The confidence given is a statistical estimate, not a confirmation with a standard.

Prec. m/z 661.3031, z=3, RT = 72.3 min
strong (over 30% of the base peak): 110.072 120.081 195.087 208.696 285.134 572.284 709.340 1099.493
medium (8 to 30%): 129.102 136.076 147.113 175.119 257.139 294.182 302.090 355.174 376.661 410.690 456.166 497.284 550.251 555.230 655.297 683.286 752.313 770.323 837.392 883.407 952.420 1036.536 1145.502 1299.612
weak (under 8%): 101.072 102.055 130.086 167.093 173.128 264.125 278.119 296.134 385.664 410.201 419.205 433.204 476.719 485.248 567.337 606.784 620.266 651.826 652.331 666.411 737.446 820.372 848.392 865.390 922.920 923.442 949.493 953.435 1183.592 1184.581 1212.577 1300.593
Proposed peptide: HGTC(+57.02)VQSIFDQHSYFR 0.99
PTMs: carbamidomethylation on C4 | Observed mass: 1980.887 Da | Order not fixed by the main ion series: Y14-F15
Explained peaks: y1 175.119; y3 485.248; y4 572.284; y5 709.340; y5++ 355.174; y6 837.392; y6++ 419.205; y7 952.420; y7++ 476.719; y8 1099.493; y8++ 550.251; y9 1212.577; y9++ 606.784; y10 1299.612; y15++ 922.920; b2 195.087; b3 296.134; b4 456.166; b5 555.230; b5++ 278.119; b6 683.286; b7 770.323; b7++ 385.664; b8 883.407; b10 1145.502; y6-NH3 820.372; y6-H2O++ 410.201; y6-NH3++ 410.690; b7-H2O 752.313; b7-H2O++ 376.661; b8-H2O 865.390; b8-H2O++ 433.204; a2 167.093; precursor-H2O+++ 655.297; Q immonium 101.072; H immonium 110.072; F immonium 120.081; Y immonium 136.076

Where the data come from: Species: Arabidopsis thaliana. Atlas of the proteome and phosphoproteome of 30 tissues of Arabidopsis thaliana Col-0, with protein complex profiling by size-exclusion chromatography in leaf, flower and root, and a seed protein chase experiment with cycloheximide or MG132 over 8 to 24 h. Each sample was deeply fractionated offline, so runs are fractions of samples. Conditions of this sample: strain: Columbia-0; genotype: wild type. Protein digestion was performed with trypsin. The fragmentation method was HCD, and the measurements were made on Q Exactive HF.